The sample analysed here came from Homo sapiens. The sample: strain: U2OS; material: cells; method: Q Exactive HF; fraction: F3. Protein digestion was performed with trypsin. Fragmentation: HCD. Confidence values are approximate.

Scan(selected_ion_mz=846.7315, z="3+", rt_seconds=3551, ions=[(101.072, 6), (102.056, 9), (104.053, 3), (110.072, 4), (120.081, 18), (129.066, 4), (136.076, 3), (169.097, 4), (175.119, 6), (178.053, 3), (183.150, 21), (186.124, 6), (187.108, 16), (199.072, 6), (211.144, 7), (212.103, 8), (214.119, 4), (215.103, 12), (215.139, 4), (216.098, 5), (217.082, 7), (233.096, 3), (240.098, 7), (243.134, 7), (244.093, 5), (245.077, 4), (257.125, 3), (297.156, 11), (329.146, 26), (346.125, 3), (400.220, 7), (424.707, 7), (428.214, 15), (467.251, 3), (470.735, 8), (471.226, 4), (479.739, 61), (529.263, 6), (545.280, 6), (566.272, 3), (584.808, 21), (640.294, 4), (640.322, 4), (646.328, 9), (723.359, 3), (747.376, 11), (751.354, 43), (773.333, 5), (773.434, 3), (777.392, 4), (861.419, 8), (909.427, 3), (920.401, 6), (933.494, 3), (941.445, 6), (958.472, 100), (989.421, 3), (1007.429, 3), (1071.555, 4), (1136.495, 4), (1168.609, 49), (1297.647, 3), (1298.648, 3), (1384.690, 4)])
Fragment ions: 175.12 y1 +R, 545.28 y4 +NQQ, 646.33 y5 +T, 747.38 y6 +T, 861.42 y7 +N, 958.47 y8 +P, 479.74 y8++, 1071.56 y9 +L, 1168.61 y10 +P, 584.81 y10++, 1297.65 y11 +E, 1384.69 y12 +S, 215.10 b2 +DV, 329.15 b3 +N, 428.21 b4 +V, 529.26 b5 +T, 773.33 b7 +ED, 920.40 b8 +F, 1007.43 b9 +S, 941.45 y8-NH3, 470.74 y8-H2O++, 471.23 y8-NH3++, 640.32 y11-H2O++, 640.29 b6-H2O, 989.42 b9-H2O, 1136.50 b10-H2O, 187.11 a2, 400.22 a4, 183.15 int(PL-CO), 186.12 int(VN-CO), 199.07 int(SE-H2O), 211.14 int(PL), 212.10 int(PN), 214.12 int(VN), 216.10 int(NT), 217.08 int(SE), 245.08 int(ED), 257.13 int(QQ), 346.13 int(TED), 101.07 Imm-Q, 102.06 Imm-E, 120.08 Imm-F, 1298.65 y11 iso1
Rank 1: DVNVTEDFSFSEPLPNTTNQQR
P(correct): 0.99
Modifications: none
Molecular formula: C108H164N30O41
Calculated monoisotopic mass: 2537.1670 Da
Explained intensity: 80%
From protein: RecQ-like DNA helicase BLM (BLM, P54132)
Organism: Homo sapiens
Precursor neutral mass: 2537.173 Da
Order not fixed by the main ion series: D1-V2, E6-D7, N19-Q21